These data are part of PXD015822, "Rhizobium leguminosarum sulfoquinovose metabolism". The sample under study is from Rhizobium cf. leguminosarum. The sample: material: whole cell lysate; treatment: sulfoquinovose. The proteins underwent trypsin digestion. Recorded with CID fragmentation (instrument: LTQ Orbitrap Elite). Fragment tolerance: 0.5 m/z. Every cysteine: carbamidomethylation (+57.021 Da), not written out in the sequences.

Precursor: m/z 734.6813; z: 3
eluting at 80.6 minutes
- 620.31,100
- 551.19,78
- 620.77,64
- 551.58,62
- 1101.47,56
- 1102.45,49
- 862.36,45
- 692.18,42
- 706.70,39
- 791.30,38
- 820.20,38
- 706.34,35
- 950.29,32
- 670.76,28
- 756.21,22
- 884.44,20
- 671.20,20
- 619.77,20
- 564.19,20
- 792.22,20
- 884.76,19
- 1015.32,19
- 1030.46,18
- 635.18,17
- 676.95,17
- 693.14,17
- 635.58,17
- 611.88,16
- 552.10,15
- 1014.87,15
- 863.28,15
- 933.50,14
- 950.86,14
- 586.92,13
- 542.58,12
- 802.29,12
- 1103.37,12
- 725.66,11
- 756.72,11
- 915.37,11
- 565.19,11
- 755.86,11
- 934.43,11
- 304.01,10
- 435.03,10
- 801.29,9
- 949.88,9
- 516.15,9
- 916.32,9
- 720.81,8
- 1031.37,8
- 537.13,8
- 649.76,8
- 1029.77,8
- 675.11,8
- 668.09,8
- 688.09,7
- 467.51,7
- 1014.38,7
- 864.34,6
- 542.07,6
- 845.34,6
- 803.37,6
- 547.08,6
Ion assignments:
304.01  y2
435.03  y3
564.19  y4
692.18  y5
791.30  y6
862.36  y7
933.50  y8
586.92  y11++
802.29  b7
915.37  b8
1030.46  b9
670.76  b13++
706.70  b14++
755.86  b15++
820.20  b16++
884.44  b17++
950.29  b18++
1014.87  b19++
547.08  y4-NH3
845.34  y7-NH3
551.19  y10++ or b10++
635.18  b12++ or y12-H2O++
1101.47  y10 or b10
693.14  y5 isotope
792.22  y6 isotope
803.37  b7 isotope
863.28  y7 isotope
934.43  y8 isotope
1031.37  b9 isotope
Possible identities:
- AHYALMDIDAPAAAVQEMER, near certain
Monoisotopic mass: 2201.0245 Da
Precursor mass error: -1.1 ppm
Explained intensity: 50%
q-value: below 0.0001
Precursor neutral mass: 2201.022 Da
Residues whose order the peaks leave open: A1-D7, A10-A12